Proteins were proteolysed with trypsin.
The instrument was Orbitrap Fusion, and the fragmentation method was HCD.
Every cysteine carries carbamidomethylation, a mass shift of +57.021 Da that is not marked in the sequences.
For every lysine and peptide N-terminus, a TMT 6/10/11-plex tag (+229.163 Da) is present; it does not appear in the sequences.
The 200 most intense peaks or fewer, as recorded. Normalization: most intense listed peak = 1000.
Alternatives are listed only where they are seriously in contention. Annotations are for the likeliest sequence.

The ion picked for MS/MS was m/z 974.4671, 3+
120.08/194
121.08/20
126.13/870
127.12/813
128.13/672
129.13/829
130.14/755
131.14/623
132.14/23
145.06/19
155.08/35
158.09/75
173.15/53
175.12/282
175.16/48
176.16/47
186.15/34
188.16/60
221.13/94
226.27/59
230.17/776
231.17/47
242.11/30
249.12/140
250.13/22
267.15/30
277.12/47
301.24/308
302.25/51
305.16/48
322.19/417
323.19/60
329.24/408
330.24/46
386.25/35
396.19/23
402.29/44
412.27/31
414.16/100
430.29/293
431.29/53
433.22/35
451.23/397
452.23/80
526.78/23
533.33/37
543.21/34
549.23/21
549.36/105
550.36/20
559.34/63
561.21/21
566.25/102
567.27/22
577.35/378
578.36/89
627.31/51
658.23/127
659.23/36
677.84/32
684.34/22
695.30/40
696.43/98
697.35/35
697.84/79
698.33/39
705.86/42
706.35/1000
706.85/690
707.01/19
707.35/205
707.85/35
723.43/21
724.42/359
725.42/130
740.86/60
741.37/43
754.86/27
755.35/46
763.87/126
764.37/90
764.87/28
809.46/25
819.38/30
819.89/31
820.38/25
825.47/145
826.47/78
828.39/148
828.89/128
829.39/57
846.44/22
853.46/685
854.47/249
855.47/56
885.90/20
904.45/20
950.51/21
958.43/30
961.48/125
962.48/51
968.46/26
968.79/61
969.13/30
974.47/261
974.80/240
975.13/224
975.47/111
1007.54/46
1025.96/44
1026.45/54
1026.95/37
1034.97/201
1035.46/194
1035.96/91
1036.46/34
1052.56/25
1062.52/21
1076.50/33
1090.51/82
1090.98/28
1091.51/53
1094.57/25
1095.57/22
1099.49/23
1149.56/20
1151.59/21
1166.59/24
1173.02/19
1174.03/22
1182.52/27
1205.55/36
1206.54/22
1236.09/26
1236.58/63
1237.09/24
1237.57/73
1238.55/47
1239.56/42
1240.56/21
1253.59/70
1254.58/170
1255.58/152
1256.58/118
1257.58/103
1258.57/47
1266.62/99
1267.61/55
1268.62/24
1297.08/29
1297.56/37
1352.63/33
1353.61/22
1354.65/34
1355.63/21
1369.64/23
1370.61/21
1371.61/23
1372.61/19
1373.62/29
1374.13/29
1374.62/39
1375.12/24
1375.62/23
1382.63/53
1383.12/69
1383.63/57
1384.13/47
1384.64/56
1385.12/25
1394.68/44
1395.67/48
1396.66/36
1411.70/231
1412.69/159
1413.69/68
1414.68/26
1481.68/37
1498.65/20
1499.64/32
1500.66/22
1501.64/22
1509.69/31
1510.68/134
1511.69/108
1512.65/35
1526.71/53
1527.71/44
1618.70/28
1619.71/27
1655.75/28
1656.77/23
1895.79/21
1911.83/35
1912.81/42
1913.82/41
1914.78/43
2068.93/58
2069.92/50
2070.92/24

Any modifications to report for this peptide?
Yes, the peptide is modified: deamidation on N12.

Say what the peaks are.
175.12 y1+ +R; 322.19 y2+ +F; 451.23 y3+ +E; 566.25 y4+ +D; 695.30 y5+ +E; 1052.56 y6+ +K; 526.78 y6++; 1166.59 y7+ +N; 627.31 y8++ +S; 677.84 y9++ +T; 1411.70 y10+ +G; 706.35 y10++; 1526.71 y11+ +N(+0.98); 763.87 y11++; 1655.75 y12+ +E; 828.39 y12++; 885.90 y13++ +D; 2068.93 y17+; 1034.97 y17++; 1099.49 y18++ +E; 1173.02 y19++ +F; 1297.08 y21++ +TF; 329.24 b1+ +V; 430.29 b2+ +T; 577.35 b3+ +F; 724.42 b4+ +F; 853.46 b5+ +E; 950.51 b6+ +P; 1007.54 b7+ +G; 1094.57 b8+ +S; 1151.59 b9+ +G; 1266.62 b10+ +D; 1395.67 b11+ +E; 1510.68 b12+ +N(+0.98); 1236.09 b19++; 158.09 y1-NH3+; 305.16 y2-NH3+; 433.22 y3-H2O+; 549.23 y4-NH3+; 1149.56 y7-NH3+; 1394.68 y10-NH3+; 697.35 y10-H2O++; 697.84 y10-NH3++; 1509.69 y11-NH3+; 754.86 y11-H2O++; 755.35 y11-NH3++; 819.38 y12-H2O++; 1025.96 y17-H2O++; 1026.45 y17-NH3++; 1090.98 y18-NH3++; 412.27 b2-H2O+; 559.34 b3-H2O+; 301.24 a1+; 402.29 a2+; 549.36 a3+; 696.43 a4+; 825.47 a5+; 968.46 parent-H2O+++; 968.79 parent-NH3+++; 974.47 parent+++; 145.06 internal GS; 155.08 internal PG; 221.13 internal TF-CO; 242.11 internal PGS; 249.12 internal TF; 277.12 internal FE; 396.19 internal TFF; 414.16 internal PGSGD; 120.08 imm(F); 230.17 cleaved tag; 126.13 reporter; 127.12 reporter; 128.13 reporter; 129.13 reporter; 130.14 reporter; 131.14 reporter; 121.08 imm(F) isotope; 132.14 reporter isotope; 231.17 cleaved tag isotope; 250.13 internal TF isotope; 302.25 a1+ isotope; 323.19 y2+ isotope; 330.24 b1+ isotope; 431.29 b2+ isotope; 452.23 y3+ isotope; 550.36 a3+ isotope; 578.36 b3+ isotope; 706.85 y10++ isotope; 707.35 y10++ 2nd isotope; 707.85 y10++ 3rd isotope; 725.42 b4+ isotope; 764.37 y11++ isotope; 764.87 y11++ 2nd isotope; 819.89 y12-H2O++ isotope; 826.47 a5+ isotope; 828.89 y12++ isotope; 829.39 y12++ 2nd isotope; 854.47 b5+ isotope; 855.47 b5+ 2nd isotope; 969.13 parent-NH3+++ isotope; 974.80 parent+++ isotope; 975.13 parent+++ 2nd isotope; 975.47 parent+++ 3rd isotope; 1026.95 y17-NH3++ isotope; 1035.46 y17++ isotope; 1035.96 y17++ 2nd isotope; 1036.46 y17++ 3rd isotope; 1267.61 b10+ isotope; 1268.62 b10+ 2nd isotope; 1396.66 b11+ isotope; 1511.69 b12+ isotope; 1527.71 y11+ isotope; 2069.92 y17+ isotope; 2070.92 y17+ 2nd isotope

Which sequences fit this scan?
{"VTFFEPGSGDEN(+0.98)GTSNKEDEFR": "confident, 99%"}

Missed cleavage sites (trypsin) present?
1 left uncut: after K17.

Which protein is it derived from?
Double-stranded RNA-binding protein Staufen homolog 1 (STAU1, O95793), residues 383 to 404.

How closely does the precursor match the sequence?
The theoretical value, m/z 974.4662, yields a relative error of +0.9 ppm.